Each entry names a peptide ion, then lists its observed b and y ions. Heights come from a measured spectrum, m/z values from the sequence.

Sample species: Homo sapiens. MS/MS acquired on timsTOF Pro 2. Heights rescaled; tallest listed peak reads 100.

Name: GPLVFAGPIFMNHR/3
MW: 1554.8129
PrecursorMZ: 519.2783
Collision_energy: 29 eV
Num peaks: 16
268.17 64 b3
367.23 59 b4
426.22 54 y3
457.74 100 y7++
486.25 46 y8++
521.77 99 y9++
557.26 45 y4
595.30 42 y10++
642.36 37 b7
644.83 51 y11++
704.33 36 y5
817.41 54 y6
852.50 38 b9
914.47 41 y7
971.49 50 y8
1042.53 59 y9

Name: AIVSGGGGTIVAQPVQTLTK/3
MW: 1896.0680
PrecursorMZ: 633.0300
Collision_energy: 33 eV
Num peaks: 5
485.27 77 b6
786.47 100 y7
912.51 37 b11
914.53 93 y8
985.57 70 y9

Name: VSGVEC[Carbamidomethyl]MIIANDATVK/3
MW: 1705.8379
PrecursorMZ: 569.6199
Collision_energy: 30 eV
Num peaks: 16
343.20 34 b4
347.23 33 y3
418.27 34 y4
472.24 71 b5
472.77 51 y9++
533.29 17 y5
632.27 30 b6
647.34 94 y6
718.37 100 y7
763.31 97 b7
804.39 51 y15++
831.46 53 y8
876.40 27 b8
944.54 19 y9
989.48 20 b9
1075.58 16 y10

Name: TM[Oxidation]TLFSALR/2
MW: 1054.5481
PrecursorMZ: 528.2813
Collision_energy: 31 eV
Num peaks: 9
249.09 38 b2
288.20 20 y2
350.14 24 b3
359.24 18 y3
446.27 51 y4
593.34 96 y5
706.42 69 y6
807.47 100 y7
954.51 18 y8